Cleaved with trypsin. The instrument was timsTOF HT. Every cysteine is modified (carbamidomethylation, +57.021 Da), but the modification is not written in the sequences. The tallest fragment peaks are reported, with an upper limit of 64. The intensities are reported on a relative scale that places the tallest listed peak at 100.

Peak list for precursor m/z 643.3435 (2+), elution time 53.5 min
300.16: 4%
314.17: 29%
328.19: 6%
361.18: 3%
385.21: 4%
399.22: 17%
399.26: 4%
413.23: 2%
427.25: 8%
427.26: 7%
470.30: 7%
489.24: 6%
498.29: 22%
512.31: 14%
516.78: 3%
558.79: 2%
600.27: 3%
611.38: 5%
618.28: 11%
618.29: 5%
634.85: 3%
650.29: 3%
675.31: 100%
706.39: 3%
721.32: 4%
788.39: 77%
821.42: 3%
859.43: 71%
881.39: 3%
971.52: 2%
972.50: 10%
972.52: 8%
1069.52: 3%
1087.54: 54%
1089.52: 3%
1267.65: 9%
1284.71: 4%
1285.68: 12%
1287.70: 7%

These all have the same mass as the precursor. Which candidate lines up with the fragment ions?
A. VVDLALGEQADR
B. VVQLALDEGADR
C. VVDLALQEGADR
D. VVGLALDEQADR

A = VVDLALGEQADR.

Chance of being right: 99%
Ion assignments: 300.16: int DLA, 314.17: b3, 328.19: int VDL, 361.18: y3, 399.22: int VDLA, 399.26: a4, 427.26: b4, 470.30: a5, 489.24: y4, 498.29: b5, 600.27: y5-H2O, 611.38: b6, 618.28: y5, 675.31: y6, 788.39: y7, 859.43: y8, 972.52: y9, 1069.52: y10-H2O, 1087.54: y10, 1285.68: precursor